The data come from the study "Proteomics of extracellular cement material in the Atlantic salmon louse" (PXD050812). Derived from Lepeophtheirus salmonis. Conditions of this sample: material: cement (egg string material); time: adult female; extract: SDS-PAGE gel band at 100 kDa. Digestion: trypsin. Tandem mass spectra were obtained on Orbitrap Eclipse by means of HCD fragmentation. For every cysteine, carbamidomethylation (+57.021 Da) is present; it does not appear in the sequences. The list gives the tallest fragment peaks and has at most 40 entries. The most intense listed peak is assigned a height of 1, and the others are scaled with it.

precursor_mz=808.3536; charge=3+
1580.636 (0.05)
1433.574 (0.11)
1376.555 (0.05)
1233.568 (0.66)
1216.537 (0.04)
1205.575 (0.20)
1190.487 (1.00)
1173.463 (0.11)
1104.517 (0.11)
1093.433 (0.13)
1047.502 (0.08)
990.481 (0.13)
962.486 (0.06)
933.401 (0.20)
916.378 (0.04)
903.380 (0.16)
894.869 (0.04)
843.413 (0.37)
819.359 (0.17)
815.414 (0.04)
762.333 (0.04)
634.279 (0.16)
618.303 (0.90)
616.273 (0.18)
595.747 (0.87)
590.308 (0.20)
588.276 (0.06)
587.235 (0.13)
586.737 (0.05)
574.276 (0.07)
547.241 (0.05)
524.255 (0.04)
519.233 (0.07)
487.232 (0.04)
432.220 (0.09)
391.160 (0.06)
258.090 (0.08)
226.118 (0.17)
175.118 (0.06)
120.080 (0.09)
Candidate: RTCTVPQFGGEPCNGQSDQER [firm]
Modifications: only the fixed ones
Formula: C96H151N33O37S2
Mass error: -0.0 ppm
Share of listed intensity explained: 98%
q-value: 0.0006
Measured neutral mass: 2422.039 Da
Identified fragments:
1190.487,y10
618.303,b5
595.747,y10++
1233.568,b11
843.413,b7
590.308,a5
933.401,y8
1205.575,a11
616.273,y5-H2O
819.359,y7
226.118,PQ internal
903.380,y16++
634.279,y5
587.235,y10-NH3++
990.481,b8
1093.433,y9
1173.463,y10-NH3
1433.574,y13
1104.517,b10
120.080,Imm-F
432.220,y3
258.090,PC internal
1047.502,b9
519.233,b4
391.160,FGGE internal
175.118,y1
962.486,a8
547.241,y4
1376.555,y12
1580.636,y14
586.737,y10-H2O++
524.255,b9++
815.414,a7
487.232,b8-NH3++
762.333,y6
894.869,y16-NH3++
916.378,y8-NH3
1216.537,b11-NH3